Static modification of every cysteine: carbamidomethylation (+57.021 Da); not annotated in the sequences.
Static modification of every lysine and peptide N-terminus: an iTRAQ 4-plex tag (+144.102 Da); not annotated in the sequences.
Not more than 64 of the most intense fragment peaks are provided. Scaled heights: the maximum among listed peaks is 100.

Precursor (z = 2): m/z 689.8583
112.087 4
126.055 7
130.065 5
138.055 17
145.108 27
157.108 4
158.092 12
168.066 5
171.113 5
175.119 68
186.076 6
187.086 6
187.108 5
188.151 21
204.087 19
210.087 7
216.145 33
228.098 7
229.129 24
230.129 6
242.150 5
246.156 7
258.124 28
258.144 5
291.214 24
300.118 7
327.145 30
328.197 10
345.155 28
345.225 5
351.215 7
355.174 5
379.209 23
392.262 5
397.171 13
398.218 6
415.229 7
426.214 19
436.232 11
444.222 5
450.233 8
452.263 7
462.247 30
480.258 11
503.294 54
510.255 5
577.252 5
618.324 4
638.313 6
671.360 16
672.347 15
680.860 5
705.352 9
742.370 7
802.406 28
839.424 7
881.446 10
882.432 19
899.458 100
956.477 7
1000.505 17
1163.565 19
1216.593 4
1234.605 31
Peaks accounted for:
* 112.087 = immonium R-NH3
* 145.108 = cleaved tag
* 157.108 = y1-H2O
* 158.092 = y1-NH3
* 175.119 = y1
* 188.151 = a1
* 216.145 = b1
* 242.150 = internal-LQ
* 300.118 = internal-PSD
* 351.215 = a2
* 379.209 = b2
* 397.171 = internal-PPSD
* 450.233 = y8++
* 452.263 = a3
* 462.247 = b3-H2O
* 480.258 = b3
* 503.294 = y4
* 510.255 = internal-PPSDL
* 618.324 = y5
* 638.313 = internal-PPSDLQ
* 705.352 = y6
* 802.406 = y7
* 881.446 = y8-H2O
* 882.432 = y8-NH3
* 899.458 = y8
* 1000.505 = y9
* 1163.565 = y10
Peptide: AYTPPSDLQSR
Match probability: 0.99
Other possibilities: none in contention
Modifications: only the fixed ones
Chemical formula: C57[13C]3H95N16[15N]O20
Monoisotopic mass: 1377.7010 Da
From protein: Large ribosomal subunit protein mL50 (Mrpl50, Q8VDT9)
Position in protein: 60-70
Protein's organism: Mus musculus
Observed mass: 1377.702 Da
Residues the ladder does not order: L8-S10

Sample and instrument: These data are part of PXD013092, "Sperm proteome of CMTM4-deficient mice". Sample source (organism): Mus musculus. Recorded for this sample: material: sperm; itraq mix: Cmtm4 knockout and wild type. Proteolysis: trypsin. The spectra were recorded on Q Exactive.